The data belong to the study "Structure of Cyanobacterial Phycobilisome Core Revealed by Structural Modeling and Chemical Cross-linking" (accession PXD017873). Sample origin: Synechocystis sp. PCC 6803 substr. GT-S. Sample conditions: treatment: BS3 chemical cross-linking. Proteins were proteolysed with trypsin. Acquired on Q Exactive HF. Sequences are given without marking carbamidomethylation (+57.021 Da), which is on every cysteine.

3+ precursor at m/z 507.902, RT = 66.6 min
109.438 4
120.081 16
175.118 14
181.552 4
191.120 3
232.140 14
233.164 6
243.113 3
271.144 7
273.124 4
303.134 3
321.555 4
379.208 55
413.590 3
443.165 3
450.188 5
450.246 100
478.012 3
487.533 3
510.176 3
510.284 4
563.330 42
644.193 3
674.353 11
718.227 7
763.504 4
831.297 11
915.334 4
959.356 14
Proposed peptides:
1. FLSSTELQIAFGR with an iron(III) ion in place of three protons (+52.911 Da) (unlocalised) 90%
Taxon: Synechocystis sp. | Precursor neutral mass: 1520.684 Da
Ions assigned:
175.118,y1
232.140,y2
379.208,y3
450.246,y4
563.330,y5
718.227,b6
674.353,y6-NH3
233.164,a2
120.081,Imm-F